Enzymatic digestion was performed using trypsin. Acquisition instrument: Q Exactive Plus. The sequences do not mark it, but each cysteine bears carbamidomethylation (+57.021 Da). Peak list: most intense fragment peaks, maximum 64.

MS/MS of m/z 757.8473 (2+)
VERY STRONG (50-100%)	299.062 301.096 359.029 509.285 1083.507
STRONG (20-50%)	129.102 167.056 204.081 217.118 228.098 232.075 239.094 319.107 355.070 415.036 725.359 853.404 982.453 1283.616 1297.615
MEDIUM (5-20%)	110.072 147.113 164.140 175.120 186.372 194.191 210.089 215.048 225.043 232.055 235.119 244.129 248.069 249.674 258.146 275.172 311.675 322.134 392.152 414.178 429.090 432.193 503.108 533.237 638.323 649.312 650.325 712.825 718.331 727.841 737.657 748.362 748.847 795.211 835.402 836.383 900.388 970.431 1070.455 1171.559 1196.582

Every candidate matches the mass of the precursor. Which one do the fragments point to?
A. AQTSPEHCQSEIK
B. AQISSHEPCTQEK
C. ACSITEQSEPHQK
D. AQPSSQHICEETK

Candidate C: ACSITEQSEPHQK. How many b and y ions does each candidate match? 1 for A, 1 for B, 14 for C and 1 for D.

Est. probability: 99%
Ions assigned:
147.113,y1 +K
275.172,y2 +Q
509.285,y4 +PH
638.323,y5 +E
725.359,y6 +S
853.404,y7 +Q
982.453,y8 +E
1083.507,y9 +T
1196.582,y10 +I
1283.616,y11 +S
232.075,b2 +AC
319.107,b3 +S
432.193,b4 +I
533.237,b5 +T
129.102,y1-H2O
258.146,y2-NH3
835.402,y7-H2O
836.383,y7-NH3
301.096,b3-H2O
414.178,b4-H2O
204.081,a2
748.847,p-H2O++
235.119,int(PH)
248.069,int(CS)
110.072,Imm-H